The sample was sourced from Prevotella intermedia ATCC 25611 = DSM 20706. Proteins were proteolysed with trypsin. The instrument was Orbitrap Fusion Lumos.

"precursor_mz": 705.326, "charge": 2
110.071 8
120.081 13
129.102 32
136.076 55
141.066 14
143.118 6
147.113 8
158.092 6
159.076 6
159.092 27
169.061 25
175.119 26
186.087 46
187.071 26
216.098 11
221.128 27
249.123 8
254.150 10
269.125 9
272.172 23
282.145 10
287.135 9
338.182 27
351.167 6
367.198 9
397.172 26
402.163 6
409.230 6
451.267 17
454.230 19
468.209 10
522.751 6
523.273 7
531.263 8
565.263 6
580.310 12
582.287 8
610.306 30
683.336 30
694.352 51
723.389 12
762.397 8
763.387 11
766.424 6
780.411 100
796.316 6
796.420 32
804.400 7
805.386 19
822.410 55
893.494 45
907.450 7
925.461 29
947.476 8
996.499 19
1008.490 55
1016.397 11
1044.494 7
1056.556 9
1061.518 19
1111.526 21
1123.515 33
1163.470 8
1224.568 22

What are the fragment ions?
imm. Y 136.076, y7 1008.490, y6 822.410, y5 694.352, b2 186.087, y8 1123.515, imm. W 159.092, y2 338.182, y1 175.119, b2-NH3 169.061, y9 1224.568, y6-NH3 805.386, y3 451.267, y4 580.310, int NT 216.098, b3 287.135, b3-H2O 269.125, y6-H2O 804.400, a2 158.092, b4 402.163

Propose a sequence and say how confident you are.
* ANTDWQNEIYR - high, 99%
Looks chimeric with: EGLDAELTQSGYK, 2+, precursor 705.84. Ions: y1 147.113, b2 187.071, y3 367.198, y4 454.230, y5 582.287, y6 683.336, y7 796.420, y8 925.461, y9 996.499, y10 1111.526